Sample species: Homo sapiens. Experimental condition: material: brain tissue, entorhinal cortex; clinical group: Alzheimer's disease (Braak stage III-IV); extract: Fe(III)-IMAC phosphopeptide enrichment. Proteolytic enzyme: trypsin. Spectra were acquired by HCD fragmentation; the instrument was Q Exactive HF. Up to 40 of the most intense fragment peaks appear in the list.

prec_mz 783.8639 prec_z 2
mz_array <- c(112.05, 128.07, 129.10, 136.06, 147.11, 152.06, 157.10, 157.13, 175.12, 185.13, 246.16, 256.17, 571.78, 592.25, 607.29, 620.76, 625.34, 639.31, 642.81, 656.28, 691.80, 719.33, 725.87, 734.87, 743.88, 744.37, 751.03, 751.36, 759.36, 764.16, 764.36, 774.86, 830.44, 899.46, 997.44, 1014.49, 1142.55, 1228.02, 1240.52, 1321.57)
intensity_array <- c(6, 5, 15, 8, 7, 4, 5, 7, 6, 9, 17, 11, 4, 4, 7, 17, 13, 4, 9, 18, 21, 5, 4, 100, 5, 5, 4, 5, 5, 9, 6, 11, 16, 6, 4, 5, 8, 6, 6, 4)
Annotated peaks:
y1 +R	175.12
y2 +A	246.16
y7	830.44
y8 +S(+79.97)	997.44
y10++ +AD	592.25
y11 +G	1240.52
y11++	620.76
y12++ +A	656.28
y13++ +A	691.80
b2 +AL	185.13
b3 +A	256.17
b13	1321.57
y8-H3PO4	899.46
y9-H3PO4	1014.49
y11-H3PO4	1142.55
y11-H3PO4++	571.78
y12-H3PO4++	607.29
y13-H3PO4++	642.81
b8-H3PO4	639.31
a2	157.13
p-H3PO4++	734.87
p-H2O++	774.86
Plausible peptides:
1) ALAAGADS(+79.97)PKTEEAR - near certain
Mods: phosphorylation on S8
Formula: C61H104N19O27P
Theoretical neutral mass: 1565.7087 Da
Share of listed intensity explained: 72%
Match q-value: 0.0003
Source protein: TBC1 domain family member 10B (TBC1D10B, Q4KMP7)
Position in protein: 125-139
Taxon: Homo sapiens
Observed mass: 1565.713 Da